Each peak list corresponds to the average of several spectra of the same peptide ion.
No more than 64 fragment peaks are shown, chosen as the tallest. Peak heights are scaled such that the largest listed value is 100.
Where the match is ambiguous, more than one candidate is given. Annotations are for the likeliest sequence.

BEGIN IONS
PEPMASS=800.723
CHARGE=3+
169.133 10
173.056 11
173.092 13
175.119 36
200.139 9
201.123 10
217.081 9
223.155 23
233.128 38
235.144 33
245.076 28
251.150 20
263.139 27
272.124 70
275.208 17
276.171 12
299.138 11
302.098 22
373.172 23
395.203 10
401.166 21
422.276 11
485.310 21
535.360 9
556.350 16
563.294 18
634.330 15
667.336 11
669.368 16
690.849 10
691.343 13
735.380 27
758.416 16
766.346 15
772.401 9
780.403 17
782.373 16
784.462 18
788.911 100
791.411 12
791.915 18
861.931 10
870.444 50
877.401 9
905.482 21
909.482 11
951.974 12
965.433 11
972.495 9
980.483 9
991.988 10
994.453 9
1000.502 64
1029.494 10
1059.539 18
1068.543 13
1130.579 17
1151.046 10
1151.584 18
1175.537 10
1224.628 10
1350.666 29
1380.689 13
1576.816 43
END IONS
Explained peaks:
272.124	b3
275.208	y2
302.098	int. GDE
373.172	a4
401.166	b4
422.276	y3
535.360	y4
690.849	y11 2+
691.343	y11 2+ isotope
780.403	y13-NH3 2+
788.911	y13 2+
861.931	y14-NH3 2+
870.444	y14 2+
909.482	y7
951.974	y15 2+
991.988	y16-NH3 2+
1000.502	y16 2+
1151.046	y19 2+
1380.689	y11
1576.816	y13
Possible sequences:
1. VGDEPYYPVNDNKNMELFKK - confident
Mods: none | Chemical formula: C108H162N26O34S | Share of listed intensity explained: 43% | Bonds covered: 11 of 19 | From protein: UDP-galactopyranose mutase (glf, P37747) | Species: Escherichia coli | Order taken from the database: G2-D3, P8-V9, N10-K13, N14-E16

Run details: This one is from Escherichia coli. The peptide ions were fragmented by HCD.